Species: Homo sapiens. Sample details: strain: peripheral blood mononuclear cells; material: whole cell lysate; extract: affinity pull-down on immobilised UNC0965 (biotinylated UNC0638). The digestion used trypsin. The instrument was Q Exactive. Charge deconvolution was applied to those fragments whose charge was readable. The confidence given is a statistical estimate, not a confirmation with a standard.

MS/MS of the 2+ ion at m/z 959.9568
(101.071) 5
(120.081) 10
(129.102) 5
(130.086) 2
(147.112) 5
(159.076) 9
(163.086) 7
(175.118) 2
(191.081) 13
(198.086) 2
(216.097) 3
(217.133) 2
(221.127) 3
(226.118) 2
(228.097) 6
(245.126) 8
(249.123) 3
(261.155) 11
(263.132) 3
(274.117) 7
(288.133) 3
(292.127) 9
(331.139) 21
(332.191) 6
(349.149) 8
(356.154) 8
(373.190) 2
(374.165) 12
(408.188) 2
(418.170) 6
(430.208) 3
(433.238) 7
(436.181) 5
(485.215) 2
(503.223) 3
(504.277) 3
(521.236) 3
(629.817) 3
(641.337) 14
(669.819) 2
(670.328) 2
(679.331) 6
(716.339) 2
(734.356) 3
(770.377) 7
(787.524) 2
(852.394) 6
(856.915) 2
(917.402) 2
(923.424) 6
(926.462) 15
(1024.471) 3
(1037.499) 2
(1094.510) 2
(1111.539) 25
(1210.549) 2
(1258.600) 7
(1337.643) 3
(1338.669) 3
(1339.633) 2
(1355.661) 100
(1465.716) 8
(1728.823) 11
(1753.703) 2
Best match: (carb)-FTGSQPFGQGVEHATANK
ID confidence: 90%
Elemental formula: C83H123N25O28
Calculated monoisotopic mass: 1917.8969 Da
Precursor error: +1.1 ppm
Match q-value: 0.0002
Protein: Thrombospondin-1 (THBS1, P07996)
Residues: 624-641
Observed mass: 1917.899 Da
Residues the ladder does not order: G8-Q9, G10-V11
Labelled peaks:
101.071	imm(Q)
120.081	imm(F)
129.102	y1-18
130.086	y1-17
147.112	y1
159.076	internal TG
163.086	a1
191.081	b1
198.086	internal SQ-18
216.097	internal SQ
217.133	internal PF-28
226.118	internal QP
245.126	internal PF
261.155	y2
274.117	b2-18
292.127	b2
331.139	b3-18
332.191	y3
349.149	b3
374.165	internal TGSQ
408.188	a4
418.170	b4-18
430.208	internal QPFG
433.238	y4
436.181	b4
504.277	y5
629.817	y12^2+
641.337	y6
669.819	y13-17^2+
770.377	y7
926.462	y9
1037.499	y10-17
1094.510	y11-17
1111.539	y11
1258.600	y12
1337.643	y13-18
1355.661	y13
1465.716	y14-18
1728.823	y17